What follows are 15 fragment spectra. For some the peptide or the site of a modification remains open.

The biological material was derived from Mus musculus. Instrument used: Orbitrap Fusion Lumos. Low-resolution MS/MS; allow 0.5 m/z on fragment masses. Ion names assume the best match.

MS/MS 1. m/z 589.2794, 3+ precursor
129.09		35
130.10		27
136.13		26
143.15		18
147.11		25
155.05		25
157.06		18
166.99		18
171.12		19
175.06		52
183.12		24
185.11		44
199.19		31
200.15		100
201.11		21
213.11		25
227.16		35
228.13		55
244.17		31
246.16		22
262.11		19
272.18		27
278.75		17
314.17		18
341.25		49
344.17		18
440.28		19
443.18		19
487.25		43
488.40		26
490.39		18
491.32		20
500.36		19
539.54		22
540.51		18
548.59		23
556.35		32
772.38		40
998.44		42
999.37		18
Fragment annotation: none made
Call: no reliable match
Observed mass: 1764.816 Da

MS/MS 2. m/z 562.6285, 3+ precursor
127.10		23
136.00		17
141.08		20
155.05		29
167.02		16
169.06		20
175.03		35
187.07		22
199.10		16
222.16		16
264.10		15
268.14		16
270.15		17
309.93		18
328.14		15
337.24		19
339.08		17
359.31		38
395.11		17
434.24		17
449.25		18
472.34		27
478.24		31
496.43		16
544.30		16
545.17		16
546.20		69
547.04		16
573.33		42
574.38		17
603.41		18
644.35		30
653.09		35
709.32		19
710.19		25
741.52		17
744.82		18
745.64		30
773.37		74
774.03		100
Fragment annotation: none made
Call: no peptide assigned
Observed mass: 1684.864 Da

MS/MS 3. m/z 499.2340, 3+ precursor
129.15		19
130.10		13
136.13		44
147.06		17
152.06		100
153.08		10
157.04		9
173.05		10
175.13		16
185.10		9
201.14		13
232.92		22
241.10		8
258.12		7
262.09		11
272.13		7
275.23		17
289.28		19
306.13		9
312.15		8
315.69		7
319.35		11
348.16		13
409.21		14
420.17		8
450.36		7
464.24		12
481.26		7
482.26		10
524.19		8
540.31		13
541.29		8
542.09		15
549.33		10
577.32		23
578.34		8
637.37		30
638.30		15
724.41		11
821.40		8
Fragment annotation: y1 +R = 175.13 | y2 +S = 262.09 | y3 +F = 409.21 | y4 +M = 540.31 | y5 +P = 637.37 | y5++ = 319.35 | y6 +S = 724.41 | y7 +P = 821.40 | y1-H2O = 157.04 | b4-H3PO4 = 464.24 | b4-H3PO4++ = 232.92 | b5-H3PO4 = 577.32 | b5-H3PO4++ = 289.28 | b5-H3PO4 isotope = 578.34 | y5 isotope = 638.30
Call: HRTS(ph)LPSPMFSR
Match probability: 65%
Competing matches: HRT(ph)SLPSPMFSR - 20%; HRTSLPS(ph)PMFSR - 10%
Positional isomers that this scan does not fully resolve.
Observed mass: 1494.680 Da

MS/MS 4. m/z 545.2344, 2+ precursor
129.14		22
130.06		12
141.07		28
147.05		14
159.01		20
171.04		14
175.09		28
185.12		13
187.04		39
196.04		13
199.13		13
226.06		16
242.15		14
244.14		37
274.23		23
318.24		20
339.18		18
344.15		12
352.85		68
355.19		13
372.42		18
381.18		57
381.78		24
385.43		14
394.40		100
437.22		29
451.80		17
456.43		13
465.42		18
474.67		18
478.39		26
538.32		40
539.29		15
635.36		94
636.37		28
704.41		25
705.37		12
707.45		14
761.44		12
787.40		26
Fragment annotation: y1 +R = 175.09 | y2 +V = 274.23 | y3 +Y = 437.22 | y4 +T = 538.32 | y5 +P = 635.36 | y5++ = 318.24 | b2 +AD = 187.04 | y6-H3PO4 = 704.41 | y6-H3PO4++ = 352.85 | a2 = 159.01 | y4 isotope = 539.29 | y5 isotope = 636.37 | y6-H3PO4 isotope = 705.37
Call: ADTS(ph)PTYVR
Match probability: 95%
Competing matches: none in contention
Cleavages seen: 6 of 8; Observed mass: 1088.454 Da

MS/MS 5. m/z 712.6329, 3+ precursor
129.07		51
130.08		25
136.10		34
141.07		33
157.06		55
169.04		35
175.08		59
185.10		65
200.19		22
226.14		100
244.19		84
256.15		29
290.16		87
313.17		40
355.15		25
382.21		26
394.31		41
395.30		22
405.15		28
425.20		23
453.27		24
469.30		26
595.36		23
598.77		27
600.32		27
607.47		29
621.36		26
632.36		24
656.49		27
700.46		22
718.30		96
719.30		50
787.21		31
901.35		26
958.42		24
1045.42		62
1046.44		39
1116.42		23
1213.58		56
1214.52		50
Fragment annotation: y1 +R = 175.08 | y2 +D = 290.16 | y3 +D = 405.15 | y5 +SE = 621.36 | y6 +P = 718.30 | y12++ = 656.49 | b2 +LA = 185.10 | b3 +A = 256.15 | b4 +G = 313.17 | b7 +AES = 600.32 | y7-H3PO4 = 787.21 | y7-H3PO4++ = 394.31 | y8-H3PO4 = 901.35 | y9-H3PO4 = 958.42 | y10-H3PO4 = 1045.42 | y11-H3PO4 = 1116.42 | y11-H2O++ = 598.77 | y1-H2O or a2 = 157.06 | y12-H3PO4++ or y11++ = 607.47 | y6 isotope = 719.30 | y10-H3PO4 isotope = 1046.44
Call: LAAGAESPQPASGNS(ph)PSEDDR
Match probability: 98%
Competing matches: none in contention
Cleavages seen: 10 of 20; Observed mass: 2134.877 Da

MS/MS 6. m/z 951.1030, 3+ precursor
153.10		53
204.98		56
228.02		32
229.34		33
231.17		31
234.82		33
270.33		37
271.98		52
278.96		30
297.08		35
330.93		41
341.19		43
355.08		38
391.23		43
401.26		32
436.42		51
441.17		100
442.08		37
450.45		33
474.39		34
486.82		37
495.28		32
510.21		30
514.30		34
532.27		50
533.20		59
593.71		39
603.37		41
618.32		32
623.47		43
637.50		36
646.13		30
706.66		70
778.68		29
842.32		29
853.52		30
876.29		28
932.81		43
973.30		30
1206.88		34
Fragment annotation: none made
Call: none found
Observed mass: 2850.287 Da

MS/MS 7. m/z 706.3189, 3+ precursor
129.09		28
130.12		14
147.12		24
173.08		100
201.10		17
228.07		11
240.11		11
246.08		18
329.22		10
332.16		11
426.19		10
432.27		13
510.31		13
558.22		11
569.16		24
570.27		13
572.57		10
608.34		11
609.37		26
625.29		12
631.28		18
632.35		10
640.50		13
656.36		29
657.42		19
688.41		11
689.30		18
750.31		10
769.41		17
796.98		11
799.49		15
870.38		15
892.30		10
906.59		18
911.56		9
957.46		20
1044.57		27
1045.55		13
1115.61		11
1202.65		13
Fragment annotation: y1 +K = 147.12 | y2 +V = 246.08 | y4 +GE = 432.27 | y5 +H = 569.16 | y6 +S = 656.36 | y7 +L = 769.41 | y8 +T = 870.38 | y9 +S = 957.46 | y10 +S = 1044.57 | y11 +A = 1115.61 | y11++ = 558.22 | y12 +S = 1202.65 | y14++ +SS = 689.30 | b2 +SI = 201.10 | b3 +Q = 329.22 | y1-H2O = 129.09 | a2 = 173.08 | y10 isotope = 1045.55
Call: SIQGSS(ph)TSSSASSTLSHGEVK
Match probability: 35%
Competing matches: SIQGS(ph)STSSSASSTLSHGEVK - 20%; SIQGSST(ph)SSSASSTLSHGEVK - 20%; SIQGSSTS(ph)SSASSTLSHGEVK - 10%; something unlisted - 15%
Positional isomers that this scan does not fully resolve.
Observed mass: 2115.935 Da

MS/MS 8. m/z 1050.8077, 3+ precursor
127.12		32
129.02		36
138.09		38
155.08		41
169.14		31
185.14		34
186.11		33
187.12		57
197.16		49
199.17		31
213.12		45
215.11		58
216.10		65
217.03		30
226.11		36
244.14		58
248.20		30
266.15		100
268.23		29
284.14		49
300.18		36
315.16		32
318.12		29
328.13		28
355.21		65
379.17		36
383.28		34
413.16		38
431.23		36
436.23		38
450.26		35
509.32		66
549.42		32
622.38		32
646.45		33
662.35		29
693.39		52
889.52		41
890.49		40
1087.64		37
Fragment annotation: none made
Call: no reliable match
Observed mass: 3149.401 Da

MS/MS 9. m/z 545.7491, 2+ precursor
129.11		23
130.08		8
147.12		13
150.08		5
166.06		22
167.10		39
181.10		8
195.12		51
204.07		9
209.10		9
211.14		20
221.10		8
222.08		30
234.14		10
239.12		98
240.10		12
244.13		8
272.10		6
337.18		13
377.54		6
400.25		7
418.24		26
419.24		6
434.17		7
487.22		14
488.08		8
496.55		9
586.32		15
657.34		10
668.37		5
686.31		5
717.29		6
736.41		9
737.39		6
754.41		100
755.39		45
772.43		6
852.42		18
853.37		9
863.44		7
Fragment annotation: y1 +K = 147.12 | y2 +S = 234.14 | y4 +PS = 418.24 | y7 +AVS(ph) = 755.39 | y8 +P = 852.42 | b2 +TH = 239.12 | y1-H2O = 129.11 | y4-H2O = 400.25 | y5-H3PO4 = 487.22 | y5-H3PO4++ = 244.13 | y6-H3PO4 = 586.32 | y7-H3PO4 = 657.34 | y8-H3PO4 = 754.41 | b2-H2O = 221.10 | b2-NH3 = 222.08 | a2 = 211.14 | y4 isotope = 419.24 | y8 isotope = 853.37
Call: THPAVS(ph)PSSK
Match probability: 98%
Competing matches: none in contention
Cleavages seen: 5 of 9; Observed mass: 1089.484 Da

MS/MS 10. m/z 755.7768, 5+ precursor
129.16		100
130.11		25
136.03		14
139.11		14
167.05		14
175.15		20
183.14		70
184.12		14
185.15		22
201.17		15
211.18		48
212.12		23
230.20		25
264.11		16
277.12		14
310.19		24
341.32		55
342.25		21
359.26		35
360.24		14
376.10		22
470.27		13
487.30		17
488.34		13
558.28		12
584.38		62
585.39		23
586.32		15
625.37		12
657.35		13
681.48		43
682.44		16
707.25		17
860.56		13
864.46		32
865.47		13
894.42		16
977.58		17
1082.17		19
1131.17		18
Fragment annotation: none made
Call: unknown
Observed mass: 3773.848 Da

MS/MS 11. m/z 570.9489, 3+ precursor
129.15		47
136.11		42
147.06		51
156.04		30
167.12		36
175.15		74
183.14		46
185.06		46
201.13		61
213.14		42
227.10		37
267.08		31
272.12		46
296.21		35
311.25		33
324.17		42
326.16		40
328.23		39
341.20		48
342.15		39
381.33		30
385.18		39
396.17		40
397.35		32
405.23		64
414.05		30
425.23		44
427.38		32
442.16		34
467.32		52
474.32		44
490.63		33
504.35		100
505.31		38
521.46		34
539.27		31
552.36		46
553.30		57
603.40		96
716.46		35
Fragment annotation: none made
Call: no peptide assigned
Observed mass: 1709.825 Da

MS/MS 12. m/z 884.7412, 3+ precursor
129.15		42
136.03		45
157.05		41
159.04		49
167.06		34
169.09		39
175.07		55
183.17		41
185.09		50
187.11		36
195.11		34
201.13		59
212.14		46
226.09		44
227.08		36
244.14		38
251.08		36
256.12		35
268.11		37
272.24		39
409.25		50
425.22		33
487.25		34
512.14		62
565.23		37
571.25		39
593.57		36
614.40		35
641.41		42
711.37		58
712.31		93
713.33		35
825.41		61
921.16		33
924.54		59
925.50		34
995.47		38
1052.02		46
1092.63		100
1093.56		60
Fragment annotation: y1 +R = 175.07 | y3 +CF = 425.22 | y4 +S = 512.14 | y5 +E = 641.41 | y6 +A = 712.31 | y7 +L = 825.41 | y8 +V = 924.54 | y9 +A = 995.47 | y10 +P = 1092.63 | b3 +LGP = 268.11 | y1-H2O = 157.05 | y6 isotope = 713.33 | y10 isotope = 1093.56
Call: LGPPSS(ph)PSAADKEENPAVLAESCFR
Match probability: 65%
Competing matches: LGPPSSPS(ph)AADKEENPAVLAESCFR - 30%
Positional isomers that this scan does not fully resolve.
Observed mass: 2651.202 Da

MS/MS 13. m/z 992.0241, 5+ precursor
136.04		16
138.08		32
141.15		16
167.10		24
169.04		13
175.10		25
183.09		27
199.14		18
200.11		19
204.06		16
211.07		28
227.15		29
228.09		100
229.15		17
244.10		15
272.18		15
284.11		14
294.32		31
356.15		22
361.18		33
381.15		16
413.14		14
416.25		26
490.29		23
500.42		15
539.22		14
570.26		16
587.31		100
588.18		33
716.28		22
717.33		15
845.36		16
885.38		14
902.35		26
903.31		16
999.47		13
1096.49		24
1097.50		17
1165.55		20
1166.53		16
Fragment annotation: none made
Call: not identified
Observed mass: 4955.084 Da

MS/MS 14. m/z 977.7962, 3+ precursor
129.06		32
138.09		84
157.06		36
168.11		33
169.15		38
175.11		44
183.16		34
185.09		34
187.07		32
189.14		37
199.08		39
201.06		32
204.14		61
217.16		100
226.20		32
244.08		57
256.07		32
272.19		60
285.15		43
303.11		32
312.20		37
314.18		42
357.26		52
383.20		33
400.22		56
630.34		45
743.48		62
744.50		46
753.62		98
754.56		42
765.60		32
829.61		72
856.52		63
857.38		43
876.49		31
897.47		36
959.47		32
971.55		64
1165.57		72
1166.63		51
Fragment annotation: none made
Call: unidentified
Observed mass: 2930.367 Da

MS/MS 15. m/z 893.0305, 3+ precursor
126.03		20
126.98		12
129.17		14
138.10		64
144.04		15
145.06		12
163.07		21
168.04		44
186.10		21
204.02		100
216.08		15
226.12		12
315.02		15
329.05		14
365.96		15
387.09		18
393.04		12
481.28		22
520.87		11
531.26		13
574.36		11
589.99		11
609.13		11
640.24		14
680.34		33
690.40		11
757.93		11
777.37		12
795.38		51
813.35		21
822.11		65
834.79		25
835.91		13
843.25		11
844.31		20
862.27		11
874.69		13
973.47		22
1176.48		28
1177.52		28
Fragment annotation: none made
Call: unidentified
Observed mass: 2676.070 Da